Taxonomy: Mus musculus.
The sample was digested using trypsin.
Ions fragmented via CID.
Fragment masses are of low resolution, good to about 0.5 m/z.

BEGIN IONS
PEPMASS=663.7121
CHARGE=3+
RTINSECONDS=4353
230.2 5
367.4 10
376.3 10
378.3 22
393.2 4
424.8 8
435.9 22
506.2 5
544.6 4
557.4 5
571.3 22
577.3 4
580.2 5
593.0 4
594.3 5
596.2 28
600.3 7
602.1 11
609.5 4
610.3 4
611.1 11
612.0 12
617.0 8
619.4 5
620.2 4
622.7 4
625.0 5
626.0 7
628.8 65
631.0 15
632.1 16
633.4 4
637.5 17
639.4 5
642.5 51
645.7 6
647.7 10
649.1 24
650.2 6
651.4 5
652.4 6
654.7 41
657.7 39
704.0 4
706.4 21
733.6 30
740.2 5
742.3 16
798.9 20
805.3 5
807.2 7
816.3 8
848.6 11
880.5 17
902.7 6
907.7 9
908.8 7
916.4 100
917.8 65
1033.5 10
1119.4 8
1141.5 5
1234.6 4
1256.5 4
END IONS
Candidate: (+229.16)-YLAEVAAGDDK(+229.16)K(+229.16), carrying a sodium ion in place of a proton (+21.982 Da) at an undetermined site (90%)
Protein: 14-3-3 protein zeta/delta (Ywhaz, P63101)
Taxon: Mus musculus
Precursor neutral mass: 1988.114 Da
Assignments: 376.3 -> y1 | 733.6 -> y2 | 367.4 -> y2^2+ | 848.6 -> y3 | 424.8 -> y3^2+ | 557.4 -> y6^2+ | 593.0 -> y7^2+ | 642.5 -> y8^2+ | 742.3 -> y10^2+ | 393.2 -> b1 | 506.2 -> b2 | 577.3 -> b3 | 706.4 -> b4 | 805.3 -> b5 | 1141.5 -> b9 | 571.3 -> b9^2+ | 1256.5 -> b10 | 628.8 -> b10^2+ | 633.4 -> y8-H2O^2+ | 657.7 -> precursor-H2O^3+